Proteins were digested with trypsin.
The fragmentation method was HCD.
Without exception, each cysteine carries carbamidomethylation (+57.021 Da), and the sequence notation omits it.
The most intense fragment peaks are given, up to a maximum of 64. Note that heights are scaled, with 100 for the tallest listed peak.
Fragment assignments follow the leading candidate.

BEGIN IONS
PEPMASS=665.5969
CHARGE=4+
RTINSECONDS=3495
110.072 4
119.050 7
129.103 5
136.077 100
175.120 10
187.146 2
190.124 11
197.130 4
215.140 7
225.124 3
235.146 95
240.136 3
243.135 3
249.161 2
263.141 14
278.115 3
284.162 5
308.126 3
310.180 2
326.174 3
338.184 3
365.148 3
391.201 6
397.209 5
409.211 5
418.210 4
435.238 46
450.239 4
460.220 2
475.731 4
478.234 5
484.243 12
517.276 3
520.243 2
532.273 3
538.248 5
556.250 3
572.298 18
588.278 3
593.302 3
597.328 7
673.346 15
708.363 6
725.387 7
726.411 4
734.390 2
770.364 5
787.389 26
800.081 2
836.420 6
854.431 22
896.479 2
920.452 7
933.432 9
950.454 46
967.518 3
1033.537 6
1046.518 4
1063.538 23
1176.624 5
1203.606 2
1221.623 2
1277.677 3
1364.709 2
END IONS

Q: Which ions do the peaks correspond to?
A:
175.12 y1 +R
338.18 y2 +Y
435.24 y3 +P
572.30 y4 +H
673.35 y5 +T
787.39 y6 +N
950.45 y7 +Y
475.73 y7^2
1063.54 y8 +L
532.27 y8^2
1176.62 y9 +L
1277.68 y10 +T
1364.71 y11 +S
896.48 y15^2
263.14 b2 +YV
418.21 y3-17
770.36 y6-17
933.43 y7-17
1046.52 y8-17
235.15 a2
187.15 TL-28 internal
197.13 TL-18 internal
215.14 TL internal
225.12 EL-18 internal
243.14 EL internal
278.12 YN internal
308.13 SGY internal
365.15 SGYG internal
391.20 LYN internal
110.07 immonium H
136.08 immonium Y

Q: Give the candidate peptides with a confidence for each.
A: YVSGYGLQKGELSTLLYNTHPYR (99%)

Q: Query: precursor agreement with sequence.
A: Compared with the calculated m/z (665.5933), the error amounts to +5.4 ppm.

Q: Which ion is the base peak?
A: m/z: 136.077 | Ion: immonium Y | Description: the immonium ion of tyrosine

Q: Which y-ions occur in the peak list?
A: y1, y2, y3, y4, y5, y6, y7, y8, y9, y10, y11 and y15.

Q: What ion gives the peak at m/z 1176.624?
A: m/z 1176.624 corresponds to y9, i.e. the last 9 residues (LLYNTHPYR), charge 1+.